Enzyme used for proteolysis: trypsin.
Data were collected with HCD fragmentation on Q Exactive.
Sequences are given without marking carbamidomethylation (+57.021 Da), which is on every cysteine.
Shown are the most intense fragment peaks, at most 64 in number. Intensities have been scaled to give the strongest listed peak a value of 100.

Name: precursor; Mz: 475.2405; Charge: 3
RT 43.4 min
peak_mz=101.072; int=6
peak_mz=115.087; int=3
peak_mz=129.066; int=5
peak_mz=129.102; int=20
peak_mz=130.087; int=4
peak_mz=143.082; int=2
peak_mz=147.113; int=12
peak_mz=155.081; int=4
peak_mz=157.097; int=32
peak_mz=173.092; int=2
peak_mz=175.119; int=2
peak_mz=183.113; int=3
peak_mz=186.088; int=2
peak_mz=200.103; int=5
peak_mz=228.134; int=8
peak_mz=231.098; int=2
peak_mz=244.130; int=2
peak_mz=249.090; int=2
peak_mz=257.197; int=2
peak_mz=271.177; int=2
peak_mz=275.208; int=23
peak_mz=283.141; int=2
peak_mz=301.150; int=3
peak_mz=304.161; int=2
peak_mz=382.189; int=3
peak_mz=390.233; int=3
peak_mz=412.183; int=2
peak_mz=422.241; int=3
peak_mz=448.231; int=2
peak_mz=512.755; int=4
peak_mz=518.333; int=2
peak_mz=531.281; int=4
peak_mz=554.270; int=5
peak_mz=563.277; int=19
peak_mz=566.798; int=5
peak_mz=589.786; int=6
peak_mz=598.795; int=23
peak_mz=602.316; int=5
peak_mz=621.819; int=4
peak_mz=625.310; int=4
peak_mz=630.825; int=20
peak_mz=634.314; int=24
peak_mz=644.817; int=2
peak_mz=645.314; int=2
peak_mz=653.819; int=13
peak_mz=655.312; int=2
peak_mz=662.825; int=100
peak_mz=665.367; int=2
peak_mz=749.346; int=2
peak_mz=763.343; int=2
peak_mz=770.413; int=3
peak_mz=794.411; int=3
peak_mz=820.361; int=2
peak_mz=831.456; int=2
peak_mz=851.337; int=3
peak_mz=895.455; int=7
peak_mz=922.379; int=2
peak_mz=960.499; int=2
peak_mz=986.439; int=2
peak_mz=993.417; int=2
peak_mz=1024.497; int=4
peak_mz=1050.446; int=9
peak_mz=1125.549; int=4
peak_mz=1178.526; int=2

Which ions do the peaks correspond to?
internal-GA-CO	101.07
internal-AA-CO	115.09
internal-GA	129.07
a2	129.10
y1-NH3	130.09
internal-AA	143.08
y1	147.11
internal-AT-H2O	155.08
b2	157.10
internal-AT	173.09
internal-GAA	200.10
b3	228.13
internal-TE	231.10
internal-KD	244.13
y2-H2O	257.20
y2	275.21
internal-GAAT	301.15
y3	390.23
y7²⁺	448.23
y8²⁺	512.76
y4	518.33
y9-CH4SO²⁺	531.28
y9-H2O²⁺	554.27
y9²⁺	563.28
y10-CH4SO²⁺	566.80
y10-H2O²⁺	589.79
y10²⁺	598.80
y11-CH4SO²⁺	602.32
y11-H2O²⁺	625.31
y12-CH4SO²⁺	630.83
y11²⁺	634.31
y12-H2O²⁺	653.82
y12²⁺	662.83
y5	665.37
y6	794.41
y7-CH4SO	831.46
y7	895.46
y8-CH4SO	960.50
y8	1024.50
y9	1125.55

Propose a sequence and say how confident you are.
VGAATETEM[+15.9949]KDKK
Certainty: confident, 99%
Next best: n/a

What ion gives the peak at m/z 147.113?
That peak, m/z 147.113, is y1: the last residue (K), charge 1+.